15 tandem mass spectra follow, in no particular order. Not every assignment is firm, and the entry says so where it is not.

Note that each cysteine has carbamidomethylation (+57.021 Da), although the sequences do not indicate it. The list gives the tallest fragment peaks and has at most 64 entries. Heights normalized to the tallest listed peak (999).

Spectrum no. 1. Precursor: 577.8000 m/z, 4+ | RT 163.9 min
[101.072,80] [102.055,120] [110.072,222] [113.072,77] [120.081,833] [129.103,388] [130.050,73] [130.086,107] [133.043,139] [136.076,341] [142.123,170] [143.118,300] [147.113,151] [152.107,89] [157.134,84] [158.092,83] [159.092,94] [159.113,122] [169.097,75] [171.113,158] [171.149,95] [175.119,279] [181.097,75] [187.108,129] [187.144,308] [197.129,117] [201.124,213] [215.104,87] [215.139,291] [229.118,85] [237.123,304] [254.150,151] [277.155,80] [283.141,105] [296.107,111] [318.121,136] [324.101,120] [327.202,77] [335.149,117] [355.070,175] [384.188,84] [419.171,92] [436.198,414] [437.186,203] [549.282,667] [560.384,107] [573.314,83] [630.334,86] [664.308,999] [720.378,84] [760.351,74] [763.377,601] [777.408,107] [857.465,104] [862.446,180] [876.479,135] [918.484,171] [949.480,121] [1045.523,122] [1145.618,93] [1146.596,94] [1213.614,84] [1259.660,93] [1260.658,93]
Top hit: LTGMAFRVPTAN[Deamidated]VSVVDLTCR [60%]; or LTGMAFRVPTANVSVVDLTCR with an M+1 precursor [40%]
The extra dalton could be deamidation or an isotope peak.
Assignments (top candidate): 664.308: y5; 120.081: immonium F; 549.282: y4; 763.377: y6; 436.198: y3; 187.144: a2; 215.139: b2; 175.119: y1; 201.124: DL-CO internal; 862.446: y7; 254.150: b3-H2O; 133.043: immonium C(cam); 318.121: y2-NH3; 876.479: b8; 187.108: VS internal; 159.113: VS-CO internal; 949.480: y8; 197.129: b2-H2O; 335.149: y2; 777.408: b7; 1145.618: b11; 419.171: y3-NH3; 215.104: N[Deamidated]V internal; 229.118: DL internal; 573.314: b11 2+; 158.092: y1-NH3; 169.097: VS-H2O internal

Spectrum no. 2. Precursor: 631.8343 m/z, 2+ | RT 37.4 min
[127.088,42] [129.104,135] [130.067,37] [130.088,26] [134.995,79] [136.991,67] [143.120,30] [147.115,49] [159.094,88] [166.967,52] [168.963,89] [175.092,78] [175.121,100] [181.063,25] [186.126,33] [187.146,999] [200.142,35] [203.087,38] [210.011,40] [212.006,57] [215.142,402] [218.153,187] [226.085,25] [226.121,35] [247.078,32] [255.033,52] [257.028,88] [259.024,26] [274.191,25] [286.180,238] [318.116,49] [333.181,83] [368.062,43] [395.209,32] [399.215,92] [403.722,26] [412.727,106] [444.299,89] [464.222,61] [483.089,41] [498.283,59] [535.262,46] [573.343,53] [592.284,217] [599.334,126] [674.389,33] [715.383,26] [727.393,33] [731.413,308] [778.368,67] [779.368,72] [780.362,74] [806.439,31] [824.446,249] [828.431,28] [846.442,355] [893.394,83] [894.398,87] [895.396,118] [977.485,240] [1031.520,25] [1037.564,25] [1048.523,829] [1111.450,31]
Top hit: unknown

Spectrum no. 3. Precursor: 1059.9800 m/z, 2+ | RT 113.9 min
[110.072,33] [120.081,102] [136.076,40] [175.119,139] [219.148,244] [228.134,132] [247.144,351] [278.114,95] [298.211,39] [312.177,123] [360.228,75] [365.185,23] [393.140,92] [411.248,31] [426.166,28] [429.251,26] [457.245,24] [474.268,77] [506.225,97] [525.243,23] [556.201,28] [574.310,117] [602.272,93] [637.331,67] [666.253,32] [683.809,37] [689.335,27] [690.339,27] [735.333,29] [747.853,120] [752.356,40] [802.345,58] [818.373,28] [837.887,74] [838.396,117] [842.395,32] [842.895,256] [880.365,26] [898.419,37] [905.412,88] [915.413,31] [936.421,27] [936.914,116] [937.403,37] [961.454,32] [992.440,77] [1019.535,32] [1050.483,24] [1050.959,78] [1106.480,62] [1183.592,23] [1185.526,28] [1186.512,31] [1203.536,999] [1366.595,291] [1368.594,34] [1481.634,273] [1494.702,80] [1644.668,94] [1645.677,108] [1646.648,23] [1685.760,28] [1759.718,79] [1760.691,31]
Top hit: FVINYDYPNSSEDYVHR with an M+1 precursor [90%]
Elemental formula: C96H132N24O31
Assignments: 1203.536: y10; 247.144: b2; 1366.595: y11; 1481.634: y12; 219.148: a2; 175.119: y1; 228.134: IN internal; 312.177: y2; 574.310: y4; 1645.677: y13 M+1; 120.081: immonium F; 506.225: INYD internal; 278.114: NY internal; 1644.668: y13; 602.272: y10 2+; 393.140: NYD internal; 905.412: y7; 1050.959: precursor-NH3 2+; 992.440: y8; 474.268: b4; 360.228: b3; 637.331: b5; 1106.480: y9; 752.356: b6; 136.076: immonium Y; 683.809: y11 2+; 110.072: immonium H; 411.248: y3; 915.413: b7; 1186.512: y10-NH3; 735.333: b6-NH3; 1185.526: y10-H2O; 556.201: NYDY internal; 818.373: y6; 936.421: y15 2+; 690.339: y5 M+1; 689.335: y5; 457.245: b4-NH3; 1050.483: precursor-H2O 2+

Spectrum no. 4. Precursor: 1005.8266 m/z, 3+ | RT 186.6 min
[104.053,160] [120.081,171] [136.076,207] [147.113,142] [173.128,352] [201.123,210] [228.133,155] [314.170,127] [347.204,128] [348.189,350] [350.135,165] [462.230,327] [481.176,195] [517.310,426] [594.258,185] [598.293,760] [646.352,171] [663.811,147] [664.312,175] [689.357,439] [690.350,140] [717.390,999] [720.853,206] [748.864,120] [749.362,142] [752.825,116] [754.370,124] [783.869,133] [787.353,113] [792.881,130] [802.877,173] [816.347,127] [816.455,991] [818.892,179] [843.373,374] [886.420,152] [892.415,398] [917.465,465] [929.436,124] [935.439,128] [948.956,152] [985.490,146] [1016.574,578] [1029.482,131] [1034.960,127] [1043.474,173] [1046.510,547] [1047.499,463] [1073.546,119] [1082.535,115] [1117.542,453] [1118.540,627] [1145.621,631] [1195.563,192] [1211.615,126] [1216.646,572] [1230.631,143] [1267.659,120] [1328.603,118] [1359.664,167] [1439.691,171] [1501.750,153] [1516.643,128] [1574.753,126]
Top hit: EYGMIYLGKDTN[Deamidated]GENIAESLVAEGLATR [65%]; or EYGMIYLGKDTNGENIAESLVAEGLATR with an M+1 precursor [10%]; or EYGMIYLGKDTNGEN[Deamidated]IAESLVAEGLATR [10%]
Assignments (top candidate): 717.390: y7; 816.455: y8; 1145.621: y11; 1016.574: y10; 1216.646: y12; 517.310: y5; 136.076: immonium Y; 481.176: b4; 594.258: b5; 646.352: y6; 350.135: b3; 104.053: immonium M; 347.204: y3; 314.170: IAE internal; 1034.960: b19-H2O 2+; 1211.615: y23 2+; 1073.546: y21 2+

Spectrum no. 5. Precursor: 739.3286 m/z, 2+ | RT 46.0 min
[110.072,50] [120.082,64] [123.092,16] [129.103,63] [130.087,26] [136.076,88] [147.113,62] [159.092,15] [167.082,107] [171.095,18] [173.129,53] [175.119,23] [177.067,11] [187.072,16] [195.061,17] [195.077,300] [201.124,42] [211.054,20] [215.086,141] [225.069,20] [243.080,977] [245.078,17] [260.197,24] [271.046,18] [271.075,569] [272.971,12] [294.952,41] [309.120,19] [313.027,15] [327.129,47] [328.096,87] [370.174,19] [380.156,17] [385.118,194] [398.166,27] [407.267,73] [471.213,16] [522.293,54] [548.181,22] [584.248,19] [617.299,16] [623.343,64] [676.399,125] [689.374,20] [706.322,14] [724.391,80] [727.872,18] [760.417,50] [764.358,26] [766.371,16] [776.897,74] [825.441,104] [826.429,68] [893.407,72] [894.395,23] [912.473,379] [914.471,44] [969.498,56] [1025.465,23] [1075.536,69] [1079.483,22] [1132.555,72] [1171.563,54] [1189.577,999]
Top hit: [Acetyl]-DMGGYSTTTDFIK [99%]
Elemental formula: C64H96N14O24S
Assignments: 1189.577: y11; 271.075: b2-H2O; 912.473: y8; 385.118: b4-H2O; 825.441: y7; 136.076: immonium Y; 328.096: b3-H2O; 724.391: y6; 407.267: y3; 1132.555: y10; 1075.536: y9; 120.082: immonium F; 623.343: y5; 129.103: y1-H2O; 147.113: y1; 522.293: y4; 1171.563: y11-H2O; 130.087: y1-NH3; 260.197: y2; 548.181: b5-H2O

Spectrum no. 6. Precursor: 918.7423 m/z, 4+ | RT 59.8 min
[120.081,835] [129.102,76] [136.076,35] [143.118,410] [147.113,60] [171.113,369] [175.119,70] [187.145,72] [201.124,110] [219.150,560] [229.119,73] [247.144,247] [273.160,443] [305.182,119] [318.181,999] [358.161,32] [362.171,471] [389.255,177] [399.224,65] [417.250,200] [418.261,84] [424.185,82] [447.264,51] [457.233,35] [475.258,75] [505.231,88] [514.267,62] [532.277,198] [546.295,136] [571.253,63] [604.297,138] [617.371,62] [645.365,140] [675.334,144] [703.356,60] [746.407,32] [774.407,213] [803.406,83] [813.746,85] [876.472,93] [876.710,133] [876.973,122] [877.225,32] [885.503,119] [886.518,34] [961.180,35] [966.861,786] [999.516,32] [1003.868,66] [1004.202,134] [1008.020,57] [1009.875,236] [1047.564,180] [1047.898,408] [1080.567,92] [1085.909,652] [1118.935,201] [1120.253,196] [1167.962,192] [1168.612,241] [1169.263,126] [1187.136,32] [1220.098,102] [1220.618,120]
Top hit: AVFVDLEPTVIDEVRTGTYRQLFHPEQLITGK [90%]
Elemental formula: C167H263N43O50
Assignments: 318.181: b3; 120.081: immonium F; 966.861: y25 3+; 1085.909: y28 3+; 219.150: VF-CO internal; 362.171: FVD internal; 143.118: a2; 1047.898: y27 3+ M+1; 171.113: b2; 247.144: VF internal; 1009.875: y26 3+; 774.407: b7; 1118.935: y29 3+; 417.250: b4; 532.277: b5; 1167.962: y30 3+; 1047.564: y27 3+; 389.255: a4; 645.365: b6; 305.182: y3; 885.503: y8; 201.124: y4-NH3 2+; 418.261: y4; 129.102: y1-H2O; 475.258: FVDL internal; 229.119: DL internal; 617.371: a6; 514.267: b5-H2O; 147.113: y1; 457.233: VDLE internal; 136.076: immonium Y; 358.161: DLE internal; 1187.136: y20 2+; 746.407: a7

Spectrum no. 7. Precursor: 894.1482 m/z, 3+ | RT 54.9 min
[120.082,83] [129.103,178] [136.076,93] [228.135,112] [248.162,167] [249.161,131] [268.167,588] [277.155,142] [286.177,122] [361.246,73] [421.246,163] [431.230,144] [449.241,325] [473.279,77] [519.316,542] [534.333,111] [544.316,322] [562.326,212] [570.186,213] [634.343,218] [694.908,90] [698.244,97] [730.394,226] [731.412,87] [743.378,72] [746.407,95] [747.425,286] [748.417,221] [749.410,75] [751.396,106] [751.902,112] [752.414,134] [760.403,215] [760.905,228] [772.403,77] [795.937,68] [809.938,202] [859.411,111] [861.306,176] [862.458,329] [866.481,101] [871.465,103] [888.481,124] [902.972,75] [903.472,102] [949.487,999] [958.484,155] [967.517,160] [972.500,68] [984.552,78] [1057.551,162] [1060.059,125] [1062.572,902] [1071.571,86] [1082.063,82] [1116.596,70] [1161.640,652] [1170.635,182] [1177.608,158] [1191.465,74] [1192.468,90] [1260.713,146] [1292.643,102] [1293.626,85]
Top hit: ATIYLWKWDDKVVISDIDGTITK [99%]
Elemental formula: C125H194N28O37
Assignments: 949.487: y9; 1062.572: b8; 1161.640: y11; 268.167: b3-H2O; 519.316: y5; 862.458: y8; 449.241: b4; 544.316: b5-H2O; 747.425: y7; 760.905: b12 2+ M+1; 730.394: b6-H2O; 634.343: y6; 760.403: b12 2+; 562.326: b5; 809.938: b13 2+; 129.103: y1-H2O; 248.162: y2; 421.246: a4; 967.517: b16 2+; 1177.608: b9; 1260.713: y12; 431.230: b4-H2O; 277.155: IY internal; 752.414: y14 2+; 249.161: IY-CO internal; 1060.059: y18 2+; 888.481: precursor-NH3 3+; 286.177: b3; 751.902: b12-H2O 2+ M+1; 534.333: a5; 751.396: b12-H2O 2+; 1292.643: b10; 903.472: y16 2+ M+1; 866.481: b14 2+; 136.076: immonium Y; 694.908: y13 2+; 902.972: y16 2+; 361.246: y3; 1116.596: y19 2+

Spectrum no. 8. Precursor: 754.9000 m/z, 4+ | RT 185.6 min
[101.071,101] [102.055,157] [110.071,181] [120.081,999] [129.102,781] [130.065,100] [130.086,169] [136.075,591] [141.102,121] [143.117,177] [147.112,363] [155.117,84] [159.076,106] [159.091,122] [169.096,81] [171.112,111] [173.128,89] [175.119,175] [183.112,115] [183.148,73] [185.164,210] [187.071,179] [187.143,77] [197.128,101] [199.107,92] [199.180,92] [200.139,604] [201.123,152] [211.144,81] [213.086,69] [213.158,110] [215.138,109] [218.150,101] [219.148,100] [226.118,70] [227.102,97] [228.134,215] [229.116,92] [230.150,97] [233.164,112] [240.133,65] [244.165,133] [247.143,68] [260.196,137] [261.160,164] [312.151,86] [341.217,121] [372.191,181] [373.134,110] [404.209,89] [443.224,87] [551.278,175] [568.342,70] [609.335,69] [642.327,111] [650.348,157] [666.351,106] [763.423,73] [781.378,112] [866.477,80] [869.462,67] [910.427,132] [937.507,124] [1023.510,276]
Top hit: NILFVITKPDVYKSPASDTYIVFGEAK with an M+1 precursor [80%]; or N[Deamidated]ILFVITKPDVYKSPASDTYIVFGEAK [5%]
The extra dalton could be deamidation or an isotope peak.
Assignments (top candidate): 120.081: immonium F; 129.102: y1-H2O; 200.139: a2; 136.075: immonium Y; 147.112: y1; 228.134: b2; 551.278: y5; 130.086: y1-NH3; 650.348: y6; 102.055: immonium E; 201.123: y2-NH3; 937.507: b17 2+; 341.217: b3; 218.150: y2; 404.209: y4; 763.423: y7

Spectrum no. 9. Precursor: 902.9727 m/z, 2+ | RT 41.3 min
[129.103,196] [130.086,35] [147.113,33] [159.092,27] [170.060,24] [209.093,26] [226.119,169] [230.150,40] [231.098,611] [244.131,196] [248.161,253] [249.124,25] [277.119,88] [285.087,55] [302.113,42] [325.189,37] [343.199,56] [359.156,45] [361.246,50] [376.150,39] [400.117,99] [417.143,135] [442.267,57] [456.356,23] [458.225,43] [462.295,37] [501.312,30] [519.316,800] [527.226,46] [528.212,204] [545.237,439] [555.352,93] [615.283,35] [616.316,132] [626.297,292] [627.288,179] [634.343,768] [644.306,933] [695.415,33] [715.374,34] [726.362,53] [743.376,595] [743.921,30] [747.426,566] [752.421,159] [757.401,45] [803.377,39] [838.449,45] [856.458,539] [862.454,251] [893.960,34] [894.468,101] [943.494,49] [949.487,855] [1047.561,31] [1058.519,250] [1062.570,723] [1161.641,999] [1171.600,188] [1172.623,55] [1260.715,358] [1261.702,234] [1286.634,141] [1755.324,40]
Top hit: WDDKVVISDIDGTITK [99%]
Elemental formula: C80H129N19O28
Assignments: 1161.641: y11; 644.306: b5; 949.487: y9; 519.316: y5; 634.343: y6; 1062.570: y10; 743.376: b6; 747.426: y7; 856.458: b7; 545.237: b4; 1260.715: y12; 626.297: b5-H2O; 248.161: y2; 862.454: y8; 1058.519: b9; 528.212: b4-NH3; 129.103: y1-H2O; 244.131: DK internal; 1171.600: b10; 752.421: y14 2+; 1286.634: b11; 417.143: b3; 616.316: a5; 894.468: precursor-NH3 2+; 442.267: DKVV internal; 343.199: DKV internal; 361.246: y3; 943.494: b8; 527.226: b4-H2O; 359.156: DDK internal; 838.449: b7-H2O; 458.225: DDKV internal; 302.113: b2; 230.150: y2-H2O; 462.295: y4; 130.086: y1-NH3; 893.960: precursor-H2O 2+; 147.113: y1; 159.092: immonium W

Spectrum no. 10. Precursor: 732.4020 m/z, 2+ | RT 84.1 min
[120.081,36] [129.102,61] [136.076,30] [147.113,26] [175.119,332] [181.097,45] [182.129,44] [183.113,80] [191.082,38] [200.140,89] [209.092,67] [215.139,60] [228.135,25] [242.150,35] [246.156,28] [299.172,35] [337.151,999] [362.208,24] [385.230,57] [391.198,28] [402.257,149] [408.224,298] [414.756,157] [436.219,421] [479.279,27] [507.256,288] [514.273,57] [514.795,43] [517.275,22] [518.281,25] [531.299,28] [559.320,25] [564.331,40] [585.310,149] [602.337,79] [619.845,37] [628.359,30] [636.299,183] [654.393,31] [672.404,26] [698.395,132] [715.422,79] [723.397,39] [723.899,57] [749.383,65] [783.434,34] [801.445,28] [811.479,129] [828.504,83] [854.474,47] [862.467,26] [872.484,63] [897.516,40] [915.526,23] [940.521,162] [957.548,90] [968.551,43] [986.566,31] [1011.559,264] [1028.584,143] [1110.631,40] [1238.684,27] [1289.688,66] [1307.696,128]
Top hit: [Gln->pyro-Glu]-QPQVAELLAEARR [99%]
Elemental formula: C63H106N20O20
Assignments: 337.151: b3; 436.219: b4; 175.119: y1; 408.224: a4; 507.256: b5; 1011.559: y9-NH3; 636.299: b6; 940.521: y8-NH3; 414.756: y7 2+; 585.310: y5-NH3; 402.257: y3; 1028.584: y9; 698.395: y6-NH3; 811.479: y7-NH3; 957.548: y8; 200.140: QV-CO internal; 828.504: y7; 602.337: y5; 715.422: y6; 209.092: b2; 1289.688: b12; 749.383: b7; 385.230: y3-NH3; 514.273: y4-NH3; 723.899: precursor-H2O 2+ M+1; 181.097: a2; 514.795: y9 2+; 1110.631: y10-NH3; 564.331: y10 2+; 723.397: precursor-H2O 2+; 191.082: b2-H2O; 619.845: y11-NH3 2+; 299.172: QVA internal; 628.359: y11 2+; 531.299: y4; 479.279: y8 2+; 1238.684: y11-NH3; 862.467: b8; 228.135: QV internal

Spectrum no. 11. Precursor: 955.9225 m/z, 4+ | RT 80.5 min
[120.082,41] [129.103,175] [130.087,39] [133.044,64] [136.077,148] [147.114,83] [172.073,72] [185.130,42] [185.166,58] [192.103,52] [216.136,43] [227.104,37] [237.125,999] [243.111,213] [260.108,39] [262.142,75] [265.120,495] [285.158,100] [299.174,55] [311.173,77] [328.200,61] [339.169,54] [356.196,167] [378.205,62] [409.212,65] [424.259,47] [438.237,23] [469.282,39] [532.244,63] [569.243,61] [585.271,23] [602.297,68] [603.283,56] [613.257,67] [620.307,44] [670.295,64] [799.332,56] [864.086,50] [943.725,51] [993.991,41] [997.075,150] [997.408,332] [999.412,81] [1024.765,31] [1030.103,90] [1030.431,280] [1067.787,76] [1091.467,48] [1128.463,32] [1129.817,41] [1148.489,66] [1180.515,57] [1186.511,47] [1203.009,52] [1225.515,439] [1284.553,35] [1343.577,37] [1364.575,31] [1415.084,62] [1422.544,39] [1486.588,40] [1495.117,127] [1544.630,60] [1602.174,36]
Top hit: TYLGNALVCTCYGGSRGFNCESKPEAEETCFDK [99%]
Elemental formula: C160H242N44O57S4
Assignments: 237.125: a2; 265.120: b2; 1225.515: y10; 997.408: y25 3+ M+1; 1030.431: y26 3+ M+1; 243.111: GNA internal; 129.103: y1-H2O; 356.196: LGNA internal; 997.075: y25 3+; 136.077: immonium Y; 1495.117: y25 2+; 285.158: LGN internal; 1030.103: y26 3+; 147.114: y1; 999.412: y8; 1067.787: y27 3+; 262.142: y2; 172.073: GN internal; 602.297: b6-H2O; 613.257: y10 2+; 1148.489: y30 3+; 409.212: y3; 670.295: y5; 133.044: immonium C(cam); 532.244: b5-NH3; 1415.084: y24 2+; 378.205: b3; 569.243: y4; 1544.630: y26 2+; 603.283: b6-NH3; 799.332: y6; 299.174: NAL internal; 1203.009: y21 2+; 943.725: y24 3+; 1091.467: y28 3+; 620.307: b6; 216.136: SK internal; 185.130: AL internal; 120.082: immonium F; 1486.588: y25-NH3 2+; 260.108: VC internal; 130.087: y1-NH3; 227.104: PE internal; 1284.553: y22 2+; 1128.463: y9; 1364.575: y23 2+

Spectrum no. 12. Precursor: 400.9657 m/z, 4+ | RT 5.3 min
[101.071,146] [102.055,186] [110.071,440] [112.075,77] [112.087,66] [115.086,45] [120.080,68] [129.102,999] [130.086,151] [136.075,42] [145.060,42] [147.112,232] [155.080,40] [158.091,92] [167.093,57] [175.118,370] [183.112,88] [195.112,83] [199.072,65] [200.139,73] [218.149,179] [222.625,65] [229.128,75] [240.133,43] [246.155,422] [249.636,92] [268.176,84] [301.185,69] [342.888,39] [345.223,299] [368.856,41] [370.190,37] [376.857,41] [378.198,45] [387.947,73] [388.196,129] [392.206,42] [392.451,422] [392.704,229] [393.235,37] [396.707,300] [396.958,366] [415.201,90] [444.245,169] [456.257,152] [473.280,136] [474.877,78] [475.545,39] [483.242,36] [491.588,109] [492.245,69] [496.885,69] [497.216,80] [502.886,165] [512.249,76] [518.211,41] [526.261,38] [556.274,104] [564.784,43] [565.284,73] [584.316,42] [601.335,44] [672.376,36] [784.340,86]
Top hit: KREEEEKAQQVAR [99%]
Elemental formula: C65H113N23O24
Assignments: 246.155: y2; 175.118: y1; 396.958: precursor-NH3 4+ M+1; 396.707: precursor-NH3 4+; 345.223: y3; 102.055: immonium E; 456.257: y4-NH3; 101.071: immonium Q; 473.280: y4; 491.588: y12 3+; 556.274: b9-NH3 2+; 158.091: y1-NH3; 784.340: b6-NH3; 268.176: b2-NH3; 229.128: y2-NH3; 492.245: b8-NH3 2+; 112.087: immonium R-NH3; 601.335: y5; 564.784: b9 2+; 584.316: y5-NH3; 376.857: b9 3+; 526.261: b4-NH3; 672.376: y6

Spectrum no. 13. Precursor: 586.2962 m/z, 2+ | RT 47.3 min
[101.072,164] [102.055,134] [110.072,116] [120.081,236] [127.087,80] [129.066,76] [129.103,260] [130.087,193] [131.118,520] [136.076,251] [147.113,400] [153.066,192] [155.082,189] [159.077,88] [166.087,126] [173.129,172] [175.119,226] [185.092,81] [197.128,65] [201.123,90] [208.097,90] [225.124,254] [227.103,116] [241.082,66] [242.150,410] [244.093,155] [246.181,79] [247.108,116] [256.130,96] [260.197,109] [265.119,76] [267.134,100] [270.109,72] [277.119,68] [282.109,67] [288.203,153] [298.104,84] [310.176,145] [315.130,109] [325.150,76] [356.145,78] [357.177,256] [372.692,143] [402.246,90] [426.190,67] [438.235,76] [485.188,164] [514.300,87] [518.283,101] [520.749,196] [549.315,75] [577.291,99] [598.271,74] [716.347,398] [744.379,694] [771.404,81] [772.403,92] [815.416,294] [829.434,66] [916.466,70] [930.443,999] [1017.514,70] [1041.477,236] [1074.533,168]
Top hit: LQDAPEEQ[Deamidated]LK [99%]
Elemental formula: C50H82N12O20
Assignments: 930.443: y8; 744.379: y6; 242.150: b2; 147.113: y1; 815.416: y7; 129.103: y1-H2O; 357.177: b3; 225.124: b2-NH3; 1041.477: y9-NH3; 520.749: y9-H2O 2+; 130.087: y1-NH3; 101.072: immonium Q; 485.188: PEEQ[Deamidated] internal; 244.093: QD internal; 372.692: y6 2+; 102.055: immonium E; 227.103: PE internal; 315.130: QDA internal; 260.197: y2; 518.283: y4; 577.291: precursor-H2O 2+; 356.145: PEE internal; 598.271: PEEQ[Deamidated]L internal

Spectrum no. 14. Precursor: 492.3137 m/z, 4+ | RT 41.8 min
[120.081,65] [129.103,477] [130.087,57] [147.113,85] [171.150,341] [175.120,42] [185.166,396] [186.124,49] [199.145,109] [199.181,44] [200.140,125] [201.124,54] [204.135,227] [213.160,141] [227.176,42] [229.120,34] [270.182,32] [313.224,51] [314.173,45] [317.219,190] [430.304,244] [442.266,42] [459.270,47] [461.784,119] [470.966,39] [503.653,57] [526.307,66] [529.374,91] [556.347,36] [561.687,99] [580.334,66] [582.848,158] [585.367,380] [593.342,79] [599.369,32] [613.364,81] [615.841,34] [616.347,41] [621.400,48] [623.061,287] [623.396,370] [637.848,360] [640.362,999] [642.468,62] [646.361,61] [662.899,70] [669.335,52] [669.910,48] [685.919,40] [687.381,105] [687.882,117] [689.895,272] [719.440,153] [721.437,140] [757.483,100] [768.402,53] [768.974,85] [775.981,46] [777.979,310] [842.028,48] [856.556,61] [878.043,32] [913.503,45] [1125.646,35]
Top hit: VLAKLAEKEKVDLVLLGK [99%]
Elemental formula: C91H164N22O25
Assignments: 129.103: y1-H2O; 185.166: a2; 585.367: y16 3+; 623.396: y17 3+ M+1; 777.979: y14 2+; 623.061: y17 3+; 430.304: y4; 204.135: y2; 317.219: y3; 719.440: b13 2+; 213.160: b2; 721.437: y13 2+; 200.140: AK internal; 757.483: y7; 561.687: y15 3+; 529.374: y5; 147.113: y1; 768.974: b14 2+; 662.899: b12 2+; 856.556: y8; 130.087: y1-NH3; 201.124: DL-CO internal; 313.224: LAK internal; 186.124: y2-H2O; 842.028: y15 2+; 621.400: y11 2+; 314.173: LAE internal; 199.181: LL-CO internal; 227.176: LL internal; 442.266: b12 3+; 685.919: y12 2+; 229.120: DL internal

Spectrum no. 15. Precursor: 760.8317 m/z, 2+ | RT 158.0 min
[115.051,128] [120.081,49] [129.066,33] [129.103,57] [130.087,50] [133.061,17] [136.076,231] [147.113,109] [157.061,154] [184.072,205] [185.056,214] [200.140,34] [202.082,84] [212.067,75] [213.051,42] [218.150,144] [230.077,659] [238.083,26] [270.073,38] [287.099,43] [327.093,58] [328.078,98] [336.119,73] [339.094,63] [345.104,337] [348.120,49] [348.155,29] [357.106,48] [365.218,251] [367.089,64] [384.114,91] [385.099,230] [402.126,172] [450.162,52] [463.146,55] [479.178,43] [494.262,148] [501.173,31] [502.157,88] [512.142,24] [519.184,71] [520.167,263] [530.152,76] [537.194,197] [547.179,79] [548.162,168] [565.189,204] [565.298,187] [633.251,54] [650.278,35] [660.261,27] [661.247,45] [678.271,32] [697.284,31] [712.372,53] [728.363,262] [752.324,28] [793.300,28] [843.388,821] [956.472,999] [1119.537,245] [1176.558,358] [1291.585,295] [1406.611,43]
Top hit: NN[Deamidated]DGYIDYAEFAK [95%]
Elemental formula: C68H93N15O25
Assignments: 956.472: y8; 843.388: y7; 230.077: b2; 1176.558: y10; 345.104: b3; 1291.585: y11; 728.363: y6; 365.218: y3; 1119.537: y9; 136.076: immonium Y; 385.099: b4-NH3; 565.189: b5; 537.194: a5; 565.298: y5; 402.126: b4; 548.162: b5-NH3; 494.262: y4; 218.150: y2; 147.113: y1; 328.078: b3-NH3; 384.114: b4-H2O; 202.082: a2; 547.179: b5-H2O; 212.067: b2-H2O; 336.119: DGY internal; 327.093: b3-H2O; 129.103: y1-H2O; 130.087: y1-NH3; 120.081: immonium F; 661.247: b6-NH3; 479.178: DYAE internal; 1406.611: y12; 213.051: b2-NH3; 650.278: a6; 200.140: y2-H2O; 678.271: b6; 348.155: AEF internal; 793.300: b7; 752.324: precursor-NH3 2+; 660.261: b6-H2O

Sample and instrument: Material from Homo sapiens was analysed. Proteins were subjected to digestion with trypsin. The peptide ions were fragmented by HCD.